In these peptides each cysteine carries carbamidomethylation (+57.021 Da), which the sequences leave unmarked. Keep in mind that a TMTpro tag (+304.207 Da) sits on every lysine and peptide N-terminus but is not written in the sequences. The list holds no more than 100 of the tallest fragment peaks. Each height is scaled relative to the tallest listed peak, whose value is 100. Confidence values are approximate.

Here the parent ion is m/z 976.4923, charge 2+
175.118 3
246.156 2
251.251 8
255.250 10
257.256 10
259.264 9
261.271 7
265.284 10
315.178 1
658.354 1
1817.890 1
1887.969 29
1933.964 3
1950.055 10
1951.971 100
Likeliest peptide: DDNSGQM(+15.99)LLPLSDAR
Match confidence: tentative, 60%
Peaks accounted for: {"y1": 175.118, "y2": 246.156, "y6": 658.354, "p": 1951.971}

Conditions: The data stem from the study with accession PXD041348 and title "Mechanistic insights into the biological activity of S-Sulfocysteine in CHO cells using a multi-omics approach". The sample is from Cricetulus griseus. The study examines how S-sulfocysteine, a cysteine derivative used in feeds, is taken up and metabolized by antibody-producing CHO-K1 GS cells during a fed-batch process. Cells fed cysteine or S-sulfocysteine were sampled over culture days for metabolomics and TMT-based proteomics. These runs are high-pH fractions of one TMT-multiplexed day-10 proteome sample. The sample: run type: fraction series; strain: CHO-K1 GS; material: cells; extract: tryptic peptides, high pH reversed-phase fraction; fraction: fraction 2. Enzyme used for proteolysis: trypsin. The mass spectrometer was timsTOF Pro.